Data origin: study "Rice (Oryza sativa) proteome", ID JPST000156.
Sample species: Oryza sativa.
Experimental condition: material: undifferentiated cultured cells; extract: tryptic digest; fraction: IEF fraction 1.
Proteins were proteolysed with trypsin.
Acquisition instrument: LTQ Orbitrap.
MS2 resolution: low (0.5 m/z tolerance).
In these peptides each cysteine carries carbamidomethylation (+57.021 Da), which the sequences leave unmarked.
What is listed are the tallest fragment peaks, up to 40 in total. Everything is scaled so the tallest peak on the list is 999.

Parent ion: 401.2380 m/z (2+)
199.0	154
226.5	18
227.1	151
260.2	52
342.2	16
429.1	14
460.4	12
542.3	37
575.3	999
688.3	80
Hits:
1. IIDAEIK: moderate
2. LLDEALK: very low
Precursor neutral mass: 800.461 Da
Matched peaks (top candidate): 260.2 y2; 575.3 y5; 688.3 y6; 227.1 b2; 342.2 b3; 542.3 b5; 199.0 a2